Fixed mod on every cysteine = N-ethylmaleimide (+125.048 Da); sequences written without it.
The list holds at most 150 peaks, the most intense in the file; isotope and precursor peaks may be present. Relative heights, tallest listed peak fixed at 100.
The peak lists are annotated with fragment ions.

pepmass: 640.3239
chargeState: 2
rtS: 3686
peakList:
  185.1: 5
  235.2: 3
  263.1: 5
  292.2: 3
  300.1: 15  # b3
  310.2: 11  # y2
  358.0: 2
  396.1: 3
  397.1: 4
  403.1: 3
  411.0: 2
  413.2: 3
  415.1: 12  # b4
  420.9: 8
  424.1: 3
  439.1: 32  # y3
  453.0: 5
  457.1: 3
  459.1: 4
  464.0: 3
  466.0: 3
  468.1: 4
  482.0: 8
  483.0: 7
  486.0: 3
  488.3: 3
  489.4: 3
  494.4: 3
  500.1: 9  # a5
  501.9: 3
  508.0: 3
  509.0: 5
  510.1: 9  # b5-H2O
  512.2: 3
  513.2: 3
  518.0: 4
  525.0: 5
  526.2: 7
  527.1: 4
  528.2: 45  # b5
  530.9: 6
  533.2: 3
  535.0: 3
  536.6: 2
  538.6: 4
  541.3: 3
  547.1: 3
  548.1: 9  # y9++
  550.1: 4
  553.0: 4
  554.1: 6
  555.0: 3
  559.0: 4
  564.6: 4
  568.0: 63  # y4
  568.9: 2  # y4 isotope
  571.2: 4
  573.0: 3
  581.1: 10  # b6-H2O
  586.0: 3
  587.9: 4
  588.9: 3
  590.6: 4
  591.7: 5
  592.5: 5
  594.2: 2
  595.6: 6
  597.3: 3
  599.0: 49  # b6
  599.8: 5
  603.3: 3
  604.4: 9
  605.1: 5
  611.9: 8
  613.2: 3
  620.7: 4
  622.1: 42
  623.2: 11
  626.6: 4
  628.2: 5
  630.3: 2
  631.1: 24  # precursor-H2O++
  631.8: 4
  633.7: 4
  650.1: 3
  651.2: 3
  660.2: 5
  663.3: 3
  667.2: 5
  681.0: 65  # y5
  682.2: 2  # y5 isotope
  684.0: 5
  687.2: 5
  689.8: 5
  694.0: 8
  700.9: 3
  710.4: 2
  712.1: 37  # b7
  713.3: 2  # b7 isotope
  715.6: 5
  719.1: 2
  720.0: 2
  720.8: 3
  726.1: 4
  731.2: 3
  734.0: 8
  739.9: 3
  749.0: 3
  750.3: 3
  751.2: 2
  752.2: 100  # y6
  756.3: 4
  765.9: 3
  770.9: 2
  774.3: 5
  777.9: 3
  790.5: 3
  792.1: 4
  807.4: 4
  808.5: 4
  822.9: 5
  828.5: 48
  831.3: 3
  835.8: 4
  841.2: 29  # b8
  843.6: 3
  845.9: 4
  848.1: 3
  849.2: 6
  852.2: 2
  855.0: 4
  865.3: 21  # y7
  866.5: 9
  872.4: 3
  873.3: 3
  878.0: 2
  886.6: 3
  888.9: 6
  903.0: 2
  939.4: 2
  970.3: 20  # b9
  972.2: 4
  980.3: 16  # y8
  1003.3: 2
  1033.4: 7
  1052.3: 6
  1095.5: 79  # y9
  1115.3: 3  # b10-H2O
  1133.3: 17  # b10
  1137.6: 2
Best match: ALDDLALEEYK
Chance of being right: 99%
Lower-ranked matches: none in contention
Modified residues: none; Formula: C57H90N12O21; Calculated monoisotopic mass: 1278.6343 Da; Observed mass: 1278.633 Da

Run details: The proteins underwent trypsin digestion. Instrument: Orbitrap Fusion Lumos; fragmentation: CID. The fragment scans are low resolution (about ±0.5 m/z).